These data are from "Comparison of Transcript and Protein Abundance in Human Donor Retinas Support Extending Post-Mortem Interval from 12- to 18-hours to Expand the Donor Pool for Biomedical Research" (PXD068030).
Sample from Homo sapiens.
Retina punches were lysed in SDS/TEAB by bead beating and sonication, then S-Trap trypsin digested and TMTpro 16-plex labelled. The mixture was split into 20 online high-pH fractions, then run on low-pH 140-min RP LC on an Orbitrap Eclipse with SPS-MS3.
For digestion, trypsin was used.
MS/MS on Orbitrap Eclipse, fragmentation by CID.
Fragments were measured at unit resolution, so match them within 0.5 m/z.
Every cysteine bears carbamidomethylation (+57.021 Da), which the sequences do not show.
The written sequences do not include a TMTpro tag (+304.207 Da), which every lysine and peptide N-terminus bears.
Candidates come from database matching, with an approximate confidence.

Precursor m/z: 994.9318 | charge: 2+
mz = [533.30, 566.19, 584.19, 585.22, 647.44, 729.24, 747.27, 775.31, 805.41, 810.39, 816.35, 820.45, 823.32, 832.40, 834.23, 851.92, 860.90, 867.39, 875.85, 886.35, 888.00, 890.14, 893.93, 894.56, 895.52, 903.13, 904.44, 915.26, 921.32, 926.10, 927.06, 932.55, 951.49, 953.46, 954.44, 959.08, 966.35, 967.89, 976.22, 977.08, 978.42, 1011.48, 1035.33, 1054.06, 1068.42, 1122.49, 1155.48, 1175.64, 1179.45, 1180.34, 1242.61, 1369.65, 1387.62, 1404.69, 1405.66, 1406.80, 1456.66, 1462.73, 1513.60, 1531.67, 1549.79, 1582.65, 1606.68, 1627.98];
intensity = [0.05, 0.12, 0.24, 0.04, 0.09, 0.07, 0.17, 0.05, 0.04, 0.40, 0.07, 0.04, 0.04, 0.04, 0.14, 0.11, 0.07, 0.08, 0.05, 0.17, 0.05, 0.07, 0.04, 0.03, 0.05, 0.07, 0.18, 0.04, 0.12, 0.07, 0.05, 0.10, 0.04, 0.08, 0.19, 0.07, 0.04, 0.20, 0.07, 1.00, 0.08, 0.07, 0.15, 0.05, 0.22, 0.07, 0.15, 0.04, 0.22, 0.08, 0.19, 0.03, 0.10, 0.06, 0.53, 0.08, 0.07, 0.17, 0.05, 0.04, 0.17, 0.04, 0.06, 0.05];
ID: GGGGGGYGSGGSSYGSGGGSY [99%]
Chemical formula: C76[13C]7H118N22[15N]2O33
Calculated mass: 1987.8469 Da
Error: +1.1 ppm
Explained intensity: 58%
Backbone bonds with an ion: 14 of 20
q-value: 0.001
Protein: Keratin, type II cytoskeletal 1 (KRT1, P04264)
Location: 519-539
Protein's organism: Homo sapiens
Precursor neutral mass: 1987.849 Da
Order not shown by the fragments: G1-G3, G18-Y21
Labelled peaks:
mz,ion
533.30,b4
566.19,y7-H2O
584.19,y7
585.22,y7 isotope
647.44,b6
729.24,y8-H2O
747.27,y8
810.39,b7
816.35,y9-H2O
834.23,y9
867.39,b8
921.32,y10
954.44,b9
978.42,y11
1011.48,b10
1035.33,y12
1068.42,b11
1122.49,y13
1155.48,b12
1179.45,y14
1180.34,y14 isotope
1242.61,b13
1387.62,b14-H2O
1405.66,b14
1406.80,b14 isotope
1456.66,y17
1462.73,b15
1513.60,y18
1531.67,b16-H2O
1549.79,b16
1606.68,b17